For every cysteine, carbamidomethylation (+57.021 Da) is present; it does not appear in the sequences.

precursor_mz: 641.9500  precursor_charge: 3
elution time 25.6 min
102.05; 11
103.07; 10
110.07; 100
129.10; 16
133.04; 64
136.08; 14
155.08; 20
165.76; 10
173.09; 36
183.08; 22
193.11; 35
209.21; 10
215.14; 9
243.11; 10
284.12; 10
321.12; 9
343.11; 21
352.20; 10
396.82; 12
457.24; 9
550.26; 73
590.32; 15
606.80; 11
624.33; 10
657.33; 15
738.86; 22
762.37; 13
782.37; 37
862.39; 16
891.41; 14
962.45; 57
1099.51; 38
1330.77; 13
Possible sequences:
  EACSYTIHAEGDERGTK (90%)
Theoretical neutral mass: 1922.8429 Da; Intensity explained: 80%; Bond coverage: 10 of 16; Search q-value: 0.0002; Protein: Malonate--CoA ligase ACSF3, mitochondrial (ACSF3, Q4G176); Location: 397-413; Organism: Homo sapiens; Residues whose order the peaks leave open: E1-A2, G11-D12, E13-K17
What each peak is:
mz,ion
110.07,Imm-H
550.26,y10^2
133.04,Imm-C(cam)
962.45,y9
1099.51,y10
782.37,y14^2
173.09,a2
183.08,b2-H2O
738.86,y13^2
343.11,b3-H2O
862.39,y15^2
129.10,y1-H2O
657.33,y12^2
590.32,y5
136.08,Imm-Y
891.41,y8
762.37,y7
102.05,a1
606.80,y11^2
352.20,int(TIH)
215.14,int(TI)

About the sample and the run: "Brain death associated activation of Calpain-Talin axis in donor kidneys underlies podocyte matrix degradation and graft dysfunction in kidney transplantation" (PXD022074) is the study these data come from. The sample is from Homo sapiens. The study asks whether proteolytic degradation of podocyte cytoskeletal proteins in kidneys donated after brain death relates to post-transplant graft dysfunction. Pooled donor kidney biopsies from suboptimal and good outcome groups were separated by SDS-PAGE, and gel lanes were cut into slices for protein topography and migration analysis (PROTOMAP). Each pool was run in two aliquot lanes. The sample was digested using trypsin. Measurements were performed with Q Exactive HF as the instrument.